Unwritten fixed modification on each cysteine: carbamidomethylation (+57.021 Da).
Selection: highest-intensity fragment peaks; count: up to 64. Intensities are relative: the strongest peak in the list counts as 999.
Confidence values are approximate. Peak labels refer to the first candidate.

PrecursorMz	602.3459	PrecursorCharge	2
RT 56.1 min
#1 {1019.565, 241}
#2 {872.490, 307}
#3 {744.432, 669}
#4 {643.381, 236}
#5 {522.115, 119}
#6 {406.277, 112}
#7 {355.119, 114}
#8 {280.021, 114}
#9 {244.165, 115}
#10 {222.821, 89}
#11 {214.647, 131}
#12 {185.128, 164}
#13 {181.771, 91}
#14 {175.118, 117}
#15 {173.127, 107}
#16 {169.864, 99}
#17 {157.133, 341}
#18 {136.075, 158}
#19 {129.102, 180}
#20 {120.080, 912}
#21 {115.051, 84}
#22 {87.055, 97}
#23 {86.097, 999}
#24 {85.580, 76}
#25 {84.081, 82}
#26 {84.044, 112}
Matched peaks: 84.044 Imm-Q-NH3; 86.097 Imm-L/I; 87.055 Imm-N; 120.080 Imm-F; 157.133 a_2; 175.118 y_1; 185.128 b_2; 643.381 y_5; 744.432 y_6; 872.490 y_7; 1019.565 y_8
Peptide call: ALFQTIQNIR [99%]
Chemical formula: C54H90N16O15
Calculated mass: 1202.6772 Da
Precursor mass error: +0.1 ppm
Matched intensity: 72%
Backbone bonds with an ion: 5 of 9
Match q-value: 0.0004
Source protein: Uncharacterized protein (GSPATT00015442001, A0DBZ8)
Residues: 179-188
Order not shown by the fragments: A1-L2, I6-I9

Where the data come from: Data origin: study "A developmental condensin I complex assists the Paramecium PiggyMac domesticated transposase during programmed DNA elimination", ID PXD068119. organism=Paramecium tetraurelia. The study asks how the Paramecium PiggyMac (Pgm) domesticated transposase and its PgmL partners are targeted during programmed DNA elimination. Proximity labelling proteomes of Pgm and PgmL4a revealed condensin I subunits, and immunoprecipitations of a developmental condensin tested its physical links to the cleavage machinery. Enzyme: trypsin. Data acquired on timsTOF Pro 2.